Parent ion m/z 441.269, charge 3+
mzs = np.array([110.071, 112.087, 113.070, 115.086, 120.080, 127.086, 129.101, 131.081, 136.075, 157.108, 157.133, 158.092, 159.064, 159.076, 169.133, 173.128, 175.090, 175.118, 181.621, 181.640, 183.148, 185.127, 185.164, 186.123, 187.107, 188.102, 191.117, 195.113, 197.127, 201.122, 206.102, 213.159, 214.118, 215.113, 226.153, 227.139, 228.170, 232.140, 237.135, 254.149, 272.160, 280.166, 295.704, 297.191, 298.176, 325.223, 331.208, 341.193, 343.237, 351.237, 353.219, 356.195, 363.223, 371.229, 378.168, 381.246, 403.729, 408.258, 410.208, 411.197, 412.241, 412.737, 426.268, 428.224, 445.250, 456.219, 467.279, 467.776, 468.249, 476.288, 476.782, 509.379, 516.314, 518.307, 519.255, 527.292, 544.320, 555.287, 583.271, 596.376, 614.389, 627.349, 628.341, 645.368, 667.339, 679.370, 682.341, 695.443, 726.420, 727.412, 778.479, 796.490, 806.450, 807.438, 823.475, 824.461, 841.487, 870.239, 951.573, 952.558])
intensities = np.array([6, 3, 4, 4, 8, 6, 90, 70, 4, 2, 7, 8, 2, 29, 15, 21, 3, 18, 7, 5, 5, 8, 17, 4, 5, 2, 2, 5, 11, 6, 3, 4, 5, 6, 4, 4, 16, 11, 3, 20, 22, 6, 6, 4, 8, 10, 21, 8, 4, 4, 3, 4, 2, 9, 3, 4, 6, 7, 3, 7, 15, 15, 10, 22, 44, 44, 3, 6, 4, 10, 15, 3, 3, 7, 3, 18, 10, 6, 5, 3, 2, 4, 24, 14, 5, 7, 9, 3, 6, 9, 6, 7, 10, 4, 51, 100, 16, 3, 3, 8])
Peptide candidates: {"SALVKPVT(-h2o)VNVGR": "strong, 85%"}
Modified residues: dehydration on T8
Calculated mass: 1320.7878 Da
Bonds covered: 11 of 12
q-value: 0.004
Measured neutral mass: 1320.785 Da
Order not fixed by the main ion series: S1-A2
Fragment ions: {"175.118": "y1", "232.140": "y2", "331.208": "y3", "445.250": "y4", "544.320": "y5", "627.349": "y6", "726.420": "y7", "823.475": "y8", "412.241": "y8²⁺", "951.573": "y9", "476.288": "y9²⁺", "159.076": "b2", "272.160": "b3", "371.229": "b4", "596.376": "b6", "695.443": "b7", "778.479": "b8", "157.108": "y1-H2O", "158.092": "y1-NH3", "215.113": "y2-NH3", "428.224": "y4-NH3", "527.292": "y5-NH3", "806.450": "y8-NH3", "403.729": "y8-NH3²⁺", "467.279": "y9-H2O²⁺", "467.776": "y9-NH3²⁺", "254.149": "b3-H2O", "353.219": "b4-H2O", "131.081": "a2", "280.166": "int(PVT(-h2o))", "325.223": "int(VKP)", "408.258": "int(KPVT(-h2o))", "112.087": "imm. R-NH3"}

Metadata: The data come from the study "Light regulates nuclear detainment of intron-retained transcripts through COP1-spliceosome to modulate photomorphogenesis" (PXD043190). organism=Arabidopsis thaliana. Recorded for this sample: genotype: DCS2 overexpression (YFP tag); treatment: immunoprecipitation bait DCS2 (YFP tag). The enzyme used for digestion was trypsin. Which instrument and fragmentation? Orbitrap Fusion and HCD.